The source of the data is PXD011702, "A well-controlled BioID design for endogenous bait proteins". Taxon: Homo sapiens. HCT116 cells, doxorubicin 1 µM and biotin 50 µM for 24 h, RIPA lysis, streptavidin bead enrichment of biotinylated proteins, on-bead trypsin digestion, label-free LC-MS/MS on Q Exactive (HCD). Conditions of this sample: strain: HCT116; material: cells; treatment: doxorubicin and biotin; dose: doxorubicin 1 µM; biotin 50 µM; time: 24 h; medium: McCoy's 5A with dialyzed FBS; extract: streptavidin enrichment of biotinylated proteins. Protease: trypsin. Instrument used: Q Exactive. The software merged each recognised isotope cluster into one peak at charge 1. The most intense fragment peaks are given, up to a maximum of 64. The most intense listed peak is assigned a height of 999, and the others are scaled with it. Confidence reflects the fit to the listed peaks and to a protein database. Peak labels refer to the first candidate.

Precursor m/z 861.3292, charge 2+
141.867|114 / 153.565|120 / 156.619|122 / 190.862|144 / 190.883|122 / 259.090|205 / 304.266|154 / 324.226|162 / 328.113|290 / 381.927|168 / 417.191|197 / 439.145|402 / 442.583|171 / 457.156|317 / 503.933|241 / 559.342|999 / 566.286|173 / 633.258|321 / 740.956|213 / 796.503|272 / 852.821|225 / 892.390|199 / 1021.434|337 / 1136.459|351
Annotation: 328.113 b3+, 439.145 b4-H2O+, 457.156 b4+, 633.258 y10++, 852.821 parent-NH3++, 892.390 y7+, 1021.434 y8+, 1136.459 y9+
Candidates, best first:
#1 [Gln->pyro-Glu]-QDTEEDEEEDEKDK (90%)
Modified residues: cyclisation to pyroglutamate on the N-terminus; Chemical formula: C67H100N16O37; Calculated monoisotopic mass: 1720.6435 Da; Precursor mass error: +0.2 ppm; Bonds covered: 5 of 13; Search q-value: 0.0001; Organism: Homo sapiens; Stretches of unproven order: Q1-T3, E8-K14